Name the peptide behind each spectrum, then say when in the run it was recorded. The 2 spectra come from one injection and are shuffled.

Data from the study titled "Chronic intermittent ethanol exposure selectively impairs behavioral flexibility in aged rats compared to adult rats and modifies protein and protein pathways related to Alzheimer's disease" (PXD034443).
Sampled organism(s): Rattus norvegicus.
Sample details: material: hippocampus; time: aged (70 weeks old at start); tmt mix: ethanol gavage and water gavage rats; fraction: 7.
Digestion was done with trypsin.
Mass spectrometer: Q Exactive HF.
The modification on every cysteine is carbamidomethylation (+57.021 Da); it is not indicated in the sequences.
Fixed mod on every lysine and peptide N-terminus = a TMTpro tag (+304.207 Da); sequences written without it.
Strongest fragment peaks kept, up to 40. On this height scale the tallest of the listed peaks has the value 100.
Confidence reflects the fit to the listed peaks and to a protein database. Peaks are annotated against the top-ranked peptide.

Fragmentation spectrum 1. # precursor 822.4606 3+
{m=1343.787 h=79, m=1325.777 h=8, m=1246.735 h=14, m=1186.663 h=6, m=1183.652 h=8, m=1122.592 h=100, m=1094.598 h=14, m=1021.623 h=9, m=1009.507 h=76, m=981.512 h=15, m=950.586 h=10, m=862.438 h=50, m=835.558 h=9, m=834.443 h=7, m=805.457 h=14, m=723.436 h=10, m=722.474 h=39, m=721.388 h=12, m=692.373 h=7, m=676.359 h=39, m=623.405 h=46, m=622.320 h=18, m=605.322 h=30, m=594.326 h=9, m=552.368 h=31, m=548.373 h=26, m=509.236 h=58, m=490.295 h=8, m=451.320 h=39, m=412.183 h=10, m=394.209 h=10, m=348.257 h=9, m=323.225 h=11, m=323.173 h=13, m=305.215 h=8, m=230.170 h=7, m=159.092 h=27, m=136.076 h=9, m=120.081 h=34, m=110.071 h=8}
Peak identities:
120.081 immonium F
159.092 immonium W
305.215 intact tag
323.173 internal-PPQ
394.209 internal-PPQA
412.183 internal-PQAD
451.320 y1
490.295 b2
509.236 internal-PPQAD
552.368 y2
605.322 b3
622.320 internal-PPQADI
623.405 y3
676.359 b4
722.474 y4
834.443 a5
835.558 y5
862.438 b5
950.586 y6
981.512 a6
1009.507 b6
1021.623 y7
1094.598 a7
1122.592 b7
1246.735 y9
1325.777 y10-H2O
1343.787 y10
Best candidate: GQN(deam)AWFLPPQADIVATK
Confidence: near certain
Eluted at 92.7 min

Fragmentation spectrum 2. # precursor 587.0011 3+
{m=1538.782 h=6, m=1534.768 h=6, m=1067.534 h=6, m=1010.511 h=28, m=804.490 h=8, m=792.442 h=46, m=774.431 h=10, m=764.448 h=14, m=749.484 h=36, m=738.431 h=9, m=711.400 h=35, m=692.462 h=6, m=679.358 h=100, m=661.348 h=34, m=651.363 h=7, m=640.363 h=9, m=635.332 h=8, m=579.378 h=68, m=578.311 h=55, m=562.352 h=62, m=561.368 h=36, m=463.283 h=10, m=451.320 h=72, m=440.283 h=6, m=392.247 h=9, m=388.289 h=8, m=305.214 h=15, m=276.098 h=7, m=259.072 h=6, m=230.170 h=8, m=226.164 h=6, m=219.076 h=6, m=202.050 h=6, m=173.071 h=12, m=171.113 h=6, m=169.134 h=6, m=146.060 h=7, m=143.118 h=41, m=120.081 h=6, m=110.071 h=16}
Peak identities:
143.118 internal-GI-CO
171.113 internal-GI
226.164 y1++
276.098 internal-W(diox)G
305.214 intact tag
392.247 b1
451.320 y1
463.283 b2
561.368 y2-H2O
562.352 y2-NH3
578.311 b3
579.378 y2
651.363 a4
661.348 b4-H2O
679.358 b4
692.462 y3
749.484 y4
764.448 a5
774.431 b5-H2O
792.442 b5
1010.511 b6
1067.534 b7
Best candidate: SADTLW(diox)GIQK
Confidence: very likely
Eluted at 60.7 min